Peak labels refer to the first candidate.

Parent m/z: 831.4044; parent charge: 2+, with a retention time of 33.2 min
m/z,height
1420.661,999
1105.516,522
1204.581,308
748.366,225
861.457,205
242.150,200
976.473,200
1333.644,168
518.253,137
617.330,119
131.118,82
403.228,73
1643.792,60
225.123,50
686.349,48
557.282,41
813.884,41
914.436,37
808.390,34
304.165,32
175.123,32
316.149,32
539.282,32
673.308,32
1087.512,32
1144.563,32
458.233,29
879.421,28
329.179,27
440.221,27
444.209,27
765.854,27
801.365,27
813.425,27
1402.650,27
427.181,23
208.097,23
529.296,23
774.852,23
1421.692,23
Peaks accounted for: y2 +ER 304.165; y3 +V 403.228; y4 +D 518.253; y5 +V 617.330; y6 +M 748.366; y7 +L 861.457; y8 +D 976.473; y9 +E 1105.516; y10 +V 1204.581; y11 +E 1333.644; y12 +S 1420.661; y13^2 +Q 774.852; b2 +LQ 242.150; b3 +S 329.179; b4 +E 458.233; b5 +V 557.282; b6 +E 686.349; b7 +D 801.365; b8 +L 914.436; b10 +MV 1144.563; y9-H2O 1087.512; y12-H2O 1402.650; y13-H2O^2 765.854; b2-NH3 225.123; b4-H2O 440.221; b5-H2O 539.282; a5 529.296; SEV internal 316.149; QSEV internal 444.209
Peptide call: LQSEVEDLMVDVER (99%)
Formula: C69H116N18O27S
Cleavages seen: 12 of 13
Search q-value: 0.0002
Precursor neutral mass: 1660.794 Da
Residues the ladder does not order: E13-R14

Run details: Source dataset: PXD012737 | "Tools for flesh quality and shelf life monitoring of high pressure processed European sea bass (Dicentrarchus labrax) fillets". The sample comes from Dicentrarchus labrax. Sample details: run type: pooled QC. Peptides were generated by digestion with trypsin. Acquired on TripleTOF 5600.